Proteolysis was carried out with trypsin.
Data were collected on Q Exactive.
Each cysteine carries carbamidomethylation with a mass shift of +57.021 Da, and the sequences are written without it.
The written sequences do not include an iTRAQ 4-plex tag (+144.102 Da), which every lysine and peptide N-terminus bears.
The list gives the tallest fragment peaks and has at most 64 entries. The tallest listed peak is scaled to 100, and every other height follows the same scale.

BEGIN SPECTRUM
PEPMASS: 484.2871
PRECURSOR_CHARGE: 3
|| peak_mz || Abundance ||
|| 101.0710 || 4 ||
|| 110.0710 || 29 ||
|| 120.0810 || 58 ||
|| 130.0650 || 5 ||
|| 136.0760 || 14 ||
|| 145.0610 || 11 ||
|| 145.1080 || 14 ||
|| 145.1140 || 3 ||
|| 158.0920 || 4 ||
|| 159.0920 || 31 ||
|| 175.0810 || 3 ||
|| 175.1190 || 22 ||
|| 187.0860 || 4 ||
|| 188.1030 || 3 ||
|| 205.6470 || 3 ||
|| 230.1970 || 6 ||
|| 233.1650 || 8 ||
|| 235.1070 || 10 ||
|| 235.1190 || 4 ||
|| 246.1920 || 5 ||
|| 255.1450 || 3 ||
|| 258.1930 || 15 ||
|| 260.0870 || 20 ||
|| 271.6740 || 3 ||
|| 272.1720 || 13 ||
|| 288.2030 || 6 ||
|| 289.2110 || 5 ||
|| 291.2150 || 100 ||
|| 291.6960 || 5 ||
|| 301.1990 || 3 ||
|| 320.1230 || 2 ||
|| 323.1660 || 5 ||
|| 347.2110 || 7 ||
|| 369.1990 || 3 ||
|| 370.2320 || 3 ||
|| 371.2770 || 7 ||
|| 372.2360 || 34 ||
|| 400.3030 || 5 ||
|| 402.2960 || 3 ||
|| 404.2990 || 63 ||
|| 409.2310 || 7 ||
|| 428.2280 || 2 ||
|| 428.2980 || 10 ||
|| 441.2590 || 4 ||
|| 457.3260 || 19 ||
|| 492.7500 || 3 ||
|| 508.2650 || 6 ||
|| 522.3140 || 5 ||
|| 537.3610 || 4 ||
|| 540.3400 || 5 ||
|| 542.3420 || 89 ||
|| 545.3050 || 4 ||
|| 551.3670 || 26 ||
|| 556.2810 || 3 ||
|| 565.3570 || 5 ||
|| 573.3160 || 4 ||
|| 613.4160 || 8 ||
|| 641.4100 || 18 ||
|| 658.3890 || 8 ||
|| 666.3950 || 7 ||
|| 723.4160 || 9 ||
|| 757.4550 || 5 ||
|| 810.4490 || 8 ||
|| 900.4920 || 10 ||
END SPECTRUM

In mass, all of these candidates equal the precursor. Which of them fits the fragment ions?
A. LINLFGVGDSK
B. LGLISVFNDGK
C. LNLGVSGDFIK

Answer: C
Matched b and y ions by option: 3 for A, 3 for B and 11 for C.

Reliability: 0.99
Peak labels: 120.0810: Imm-F, 145.0610: internal SG, 145.1080: whole tag, 230.1970: a1, 258.1930: b1, 260.0870: internal SGD, 291.2150: y1, 320.1230: internal GDF, 372.2360: b2, 404.2990: y2, 457.3260: a3, 542.3420: b4, 551.3670: y3, 613.4160: a5, 641.4100: b5, 666.3950: y4, 723.4160: y5, 810.4490: y6, 900.4920: b8